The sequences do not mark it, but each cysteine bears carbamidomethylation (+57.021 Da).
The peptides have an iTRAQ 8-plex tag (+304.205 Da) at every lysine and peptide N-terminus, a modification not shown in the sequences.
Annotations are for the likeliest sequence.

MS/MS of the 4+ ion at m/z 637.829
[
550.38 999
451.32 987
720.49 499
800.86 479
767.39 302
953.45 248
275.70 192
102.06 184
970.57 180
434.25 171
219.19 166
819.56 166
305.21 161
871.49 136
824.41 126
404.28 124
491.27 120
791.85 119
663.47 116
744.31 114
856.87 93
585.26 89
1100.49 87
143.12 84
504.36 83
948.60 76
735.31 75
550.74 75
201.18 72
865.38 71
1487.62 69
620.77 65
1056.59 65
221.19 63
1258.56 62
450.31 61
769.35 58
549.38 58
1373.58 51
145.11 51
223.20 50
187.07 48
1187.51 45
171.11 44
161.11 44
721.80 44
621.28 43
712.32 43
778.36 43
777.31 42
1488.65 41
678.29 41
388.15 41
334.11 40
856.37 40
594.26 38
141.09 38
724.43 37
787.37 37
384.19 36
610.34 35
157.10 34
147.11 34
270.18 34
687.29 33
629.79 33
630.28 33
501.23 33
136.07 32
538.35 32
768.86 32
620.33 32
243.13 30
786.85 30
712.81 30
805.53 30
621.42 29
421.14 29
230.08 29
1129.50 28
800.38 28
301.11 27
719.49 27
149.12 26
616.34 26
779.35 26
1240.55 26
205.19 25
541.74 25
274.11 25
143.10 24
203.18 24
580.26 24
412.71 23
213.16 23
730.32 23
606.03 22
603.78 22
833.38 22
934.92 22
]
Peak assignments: 451.32 (y1 +K), 550.38 (y2 +V), 275.70 (y2²⁺), 663.47 (y3 +I), 720.49 (y4 +G), 819.56 (y5 +V), 948.60 (y6 +E), 434.25 (b1 +E), 491.27 (b2 +G), 767.39 (b4 +FE), 824.41 (b5 +G), 953.45 (b6 +E), 1100.49 (b7 +M(+15.99)), 1187.51 (b8 +S), 1258.56 (b9 +A), 1373.58 (b10 +D), 1487.62 (b11 +N), 620.33 (b3-H2O), 1240.55 (b9-H2O), 143.12 (int. GI-CO), 157.10 (int. VG), 171.11 (int. GI), 187.07 (int. EG), 213.16 (int. IV), 230.08 (int. DN), 243.13 (int. IE), 270.18 (int. VGI), 274.11 (int. SAD), 301.11 (int. ADN), 388.15 (int. SADN), 421.14 (int. GEM(+15.99)S), 102.06 (imm. E), 305.21 (cleaved tag)
Possible sequences: {"EGFEGEM(+15.99)SADNIEVGIVK": "very strong"}
Molecular formula: C96[13C]14H178N26[15N]2O38S; Explained intensity: 58%; Bond coverage: 16 of 17; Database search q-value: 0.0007; From protein: Proteasome alpha-type subunits domain-containing protein (PHATRDRAFT_49897, B7GC84); Residues: 198-215; Neutral mass: 2547.287 Da

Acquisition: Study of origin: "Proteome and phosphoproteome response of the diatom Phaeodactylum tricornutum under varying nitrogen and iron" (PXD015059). Sampled organism(s): Phaeodactylum tricornutum. Recorded for this sample: material: cells. The protease used was trypsin. The mass spectrometer was LTQ Orbitrap Velos.